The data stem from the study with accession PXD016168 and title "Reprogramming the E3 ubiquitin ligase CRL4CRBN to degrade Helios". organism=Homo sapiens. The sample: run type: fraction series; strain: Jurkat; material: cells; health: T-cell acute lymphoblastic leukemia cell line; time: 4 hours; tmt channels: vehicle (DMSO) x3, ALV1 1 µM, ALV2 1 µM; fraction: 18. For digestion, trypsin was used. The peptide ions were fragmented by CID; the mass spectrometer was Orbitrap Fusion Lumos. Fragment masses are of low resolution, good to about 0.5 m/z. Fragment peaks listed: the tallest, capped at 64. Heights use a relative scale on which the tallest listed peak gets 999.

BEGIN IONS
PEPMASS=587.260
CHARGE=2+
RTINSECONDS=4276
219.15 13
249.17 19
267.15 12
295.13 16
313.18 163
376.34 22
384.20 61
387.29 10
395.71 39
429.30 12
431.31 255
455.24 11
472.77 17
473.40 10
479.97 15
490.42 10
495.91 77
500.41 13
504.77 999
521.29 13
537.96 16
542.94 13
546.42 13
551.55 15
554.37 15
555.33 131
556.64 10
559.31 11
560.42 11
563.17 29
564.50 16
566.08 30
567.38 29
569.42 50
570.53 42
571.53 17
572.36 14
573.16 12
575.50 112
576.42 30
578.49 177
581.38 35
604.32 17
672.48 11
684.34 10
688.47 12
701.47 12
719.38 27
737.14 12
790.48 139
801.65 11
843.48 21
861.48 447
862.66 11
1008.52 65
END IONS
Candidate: [TMT6plex]-EMNDAAM[Oxidation]F - 99%
Modified residues: a TMT 6/10/11-plex tag on the N-terminus and oxidation on M7 | Theoretical neutral mass: 1172.5045 Da | Share of listed intensity explained: 33% | Bond coverage: 4 of 7 | Protein: Adenylyl cyclase-associated protein 1 (CAP1, Q01518) | Protein's organism: Homo sapiens | Termini: one end was not made by the enzyme | Order not fixed by the main ion series: E1-D4
Peak identities: y2 313.18, y3 384.20, parent-H2O++ 578.49, b4 719.38, b5 790.48, b6-H2O 843.48, b6 861.48, b6 isotope 862.66, b7 1008.52